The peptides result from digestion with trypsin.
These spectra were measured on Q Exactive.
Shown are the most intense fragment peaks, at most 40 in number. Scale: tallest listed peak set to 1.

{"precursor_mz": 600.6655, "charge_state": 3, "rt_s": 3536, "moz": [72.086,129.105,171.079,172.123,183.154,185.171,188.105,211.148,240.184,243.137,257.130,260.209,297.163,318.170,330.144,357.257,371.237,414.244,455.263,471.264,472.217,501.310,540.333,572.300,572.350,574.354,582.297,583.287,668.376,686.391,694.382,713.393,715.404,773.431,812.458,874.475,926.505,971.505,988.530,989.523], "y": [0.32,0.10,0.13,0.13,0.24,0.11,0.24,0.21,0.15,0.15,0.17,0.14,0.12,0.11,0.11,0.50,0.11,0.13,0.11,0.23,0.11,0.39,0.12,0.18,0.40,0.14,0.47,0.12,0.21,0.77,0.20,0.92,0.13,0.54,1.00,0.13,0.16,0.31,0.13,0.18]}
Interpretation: KGDGLEIVNTSNAGSPLK
Confidence: 99%
Other contenders: none found
Molecular formula: C76H130N22O28
Monoisotopic mass: 1798.9425 Da
Error: +17.9 ppm
Explained intensity: 71%
Bond coverage: 9 of 17
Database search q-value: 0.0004
Order not fixed by the main ion series: K1-L5, E6-I7, G14-S15, P16-K18
Peak annotations:
m/z 129.11: y(1)-H2O
m/z 171.08: b(4)-NH3++
m/z 183.15: int PL-CO
m/z 211.15: int PL
m/z 243.14: int LE
m/z 330.14: int SNAG
m/z 357.26: y(3)
m/z 471.26: b(5)
m/z 501.31: y(5)
m/z 572.35: y(6)
m/z 582.30: b(6)-H2O
m/z 583.29: b(6)-NH3
m/z 668.38: y(7)-H2O
m/z 686.39: y(7)
m/z 713.39: b(7)
m/z 773.43: y(8)
m/z 812.46: b(8)
m/z 874.48: y(9)
m/z 926.51: b(9)
m/z 971.51: y(10)-NH3
m/z 988.53: y(10)